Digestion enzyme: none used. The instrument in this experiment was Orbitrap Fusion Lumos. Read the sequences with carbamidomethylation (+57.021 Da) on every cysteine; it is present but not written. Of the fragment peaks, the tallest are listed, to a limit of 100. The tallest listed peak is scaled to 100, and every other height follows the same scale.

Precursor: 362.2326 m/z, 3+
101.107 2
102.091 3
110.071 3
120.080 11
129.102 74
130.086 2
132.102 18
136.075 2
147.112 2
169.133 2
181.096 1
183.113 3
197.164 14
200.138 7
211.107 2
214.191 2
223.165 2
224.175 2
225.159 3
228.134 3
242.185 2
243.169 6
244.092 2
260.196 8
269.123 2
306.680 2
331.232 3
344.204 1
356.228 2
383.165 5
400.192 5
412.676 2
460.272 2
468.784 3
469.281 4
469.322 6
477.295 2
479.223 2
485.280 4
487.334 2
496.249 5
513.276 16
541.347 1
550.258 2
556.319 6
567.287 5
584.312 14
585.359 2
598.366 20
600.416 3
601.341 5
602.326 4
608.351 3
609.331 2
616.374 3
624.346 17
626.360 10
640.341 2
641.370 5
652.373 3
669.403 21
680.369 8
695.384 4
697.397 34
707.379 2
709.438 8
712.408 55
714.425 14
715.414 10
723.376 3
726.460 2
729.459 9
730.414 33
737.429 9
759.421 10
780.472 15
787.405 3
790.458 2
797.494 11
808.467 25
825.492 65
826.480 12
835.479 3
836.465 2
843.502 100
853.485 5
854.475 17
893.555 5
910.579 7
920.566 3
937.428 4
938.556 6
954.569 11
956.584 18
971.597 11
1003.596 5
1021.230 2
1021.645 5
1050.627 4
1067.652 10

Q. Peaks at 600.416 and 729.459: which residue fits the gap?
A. For a gap of 129.043, the match is glutamate (E), with residue mass 129.043.

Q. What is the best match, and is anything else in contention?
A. KLNERLAKL, probability 99%

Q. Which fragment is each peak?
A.
101.11 a1
132.10 y1
214.19 a2
224.18 b2-H2O
225.16 b2-NH3
242.19 b2
243.17 y2-NH3
260.20 y2
331.23 y3
356.23 b3
400.19 int NER
468.78 b8-NH3(2+)
469.32 int RLAK
477.30 b8(2+)
513.28 int LNER
600.42 y5
624.35 b5-NH3
641.37 b5
729.46 y6
737.43 b6-NH3
797.49 a7
808.47 b7-NH3
825.49 b7
826.48 y7-NH3
843.50 y7
956.58 y8

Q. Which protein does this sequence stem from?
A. 60 kDa heat shock protein, mitochondrial (HSPD1, P10809, Homo sapiens), residues 389 to 397.

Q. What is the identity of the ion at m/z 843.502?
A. m/z 843.502 is labelled y7, which refers to the last 7 residues (NERLAKL), charge 1+.